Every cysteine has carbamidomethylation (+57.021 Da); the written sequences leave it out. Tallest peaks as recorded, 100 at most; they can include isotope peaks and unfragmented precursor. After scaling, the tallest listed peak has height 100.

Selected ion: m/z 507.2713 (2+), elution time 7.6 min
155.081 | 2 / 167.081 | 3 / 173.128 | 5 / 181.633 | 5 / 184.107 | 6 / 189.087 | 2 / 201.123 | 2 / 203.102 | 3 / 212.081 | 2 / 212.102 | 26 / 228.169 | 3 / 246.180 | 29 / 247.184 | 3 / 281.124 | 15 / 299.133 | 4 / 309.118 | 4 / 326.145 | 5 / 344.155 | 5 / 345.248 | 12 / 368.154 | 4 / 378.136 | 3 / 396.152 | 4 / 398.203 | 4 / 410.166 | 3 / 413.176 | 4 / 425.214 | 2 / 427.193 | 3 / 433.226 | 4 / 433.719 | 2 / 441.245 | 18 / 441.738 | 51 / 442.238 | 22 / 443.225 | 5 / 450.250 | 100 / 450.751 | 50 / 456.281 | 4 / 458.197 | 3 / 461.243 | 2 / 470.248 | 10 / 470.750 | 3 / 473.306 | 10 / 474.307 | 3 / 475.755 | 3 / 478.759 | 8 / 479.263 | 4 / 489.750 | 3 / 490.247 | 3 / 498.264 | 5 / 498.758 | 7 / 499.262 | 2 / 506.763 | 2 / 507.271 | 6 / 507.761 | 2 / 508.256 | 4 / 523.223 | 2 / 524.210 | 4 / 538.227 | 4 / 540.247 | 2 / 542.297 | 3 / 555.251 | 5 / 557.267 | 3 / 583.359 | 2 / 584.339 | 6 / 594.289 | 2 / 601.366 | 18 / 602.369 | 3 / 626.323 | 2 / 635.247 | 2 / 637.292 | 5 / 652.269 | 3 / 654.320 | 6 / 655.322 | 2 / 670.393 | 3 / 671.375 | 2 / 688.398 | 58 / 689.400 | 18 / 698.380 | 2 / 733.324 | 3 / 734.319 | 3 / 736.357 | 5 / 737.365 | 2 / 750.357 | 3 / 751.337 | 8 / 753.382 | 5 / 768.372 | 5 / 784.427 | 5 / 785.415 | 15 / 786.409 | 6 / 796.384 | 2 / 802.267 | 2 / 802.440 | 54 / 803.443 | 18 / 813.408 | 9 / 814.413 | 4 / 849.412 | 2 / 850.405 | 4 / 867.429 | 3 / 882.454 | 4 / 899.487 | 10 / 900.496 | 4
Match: GGPNSQQVVK - confident
PTMs: none; Share of listed intensity explained: 83%; Bond coverage: 9 of 9; Protein: Dipeptidyl aminopeptidase B (DAP2, P18962); Protein positions: 597-606; Species: Saccharomyces cerevisiae; Precursor neutral mass: 1012.528 Da; Residues whose order the peaks leave open: none
Fragment matches: y2 = 246.180, y3 = 345.248, y4 = 473.306, y5 = 601.366, y6 = 688.398, y7 = 802.440, y8 = 899.487, y8(2+) = 450.250, y9(2+) = 478.759, b3 = 212.102, b4 = 326.145, b5 = 413.176, b9 = 867.429, y2-18 = 228.169, y4-17 = 456.281, y5-17 = 584.339, y6-18 = 670.393, y6-17 = 671.375, y7-18 = 784.427, y7-17 = 785.415, y8-18(2+) = 441.245, y8-17(2+) = 441.738, y9-17(2+) = 470.248, b4-17 = 309.118, b5-17 = 396.152, b6-18 = 523.223, b6-17 = 524.210, b7-17 = 652.269, b8-18 = 750.357, b8-17 = 751.337, b9-18 = 849.412, b9-17 = 850.405, a3 = 184.107, prec-18(2+) = 498.264, prec-17(2+) = 498.758, prec(2+) = 507.271, GP internal = 155.081, PNS-18 internal = 281.124, PNS internal = 299.133, SQQ internal = 344.155, PNSQ internal = 427.193, SQQV internal = 443.225, NSQQ internal = 458.197, PNSQQ internal = 555.251, PNSQQV internal = 654.320, y2 M+1 = 247.184, y8-17(2+) M+1 = 442.238, y8(2+) M+1 = 450.751, y9-17(2+) M+1 = 470.750, y4 M+1 = 474.307, y9(2+) M+1 = 479.263, prec-17(2+) M+1 = 499.262, y5 M+1 = 602.369, PNSQQV internal M+1 = 655.322, y6 M+1 = 689.400, y7 M+1 = 803.443, y8 M+1 = 900.496

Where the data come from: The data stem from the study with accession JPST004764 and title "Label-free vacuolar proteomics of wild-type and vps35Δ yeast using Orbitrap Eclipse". The material is from Saccharomyces cerevisiae. The sample: strain: BY4741; material: isolated vacuoles; genotype: wild type; time: stationary phase. The proteins had been digested by trypsin. Recorded with HCD fragmentation (instrument: Orbitrap Eclipse).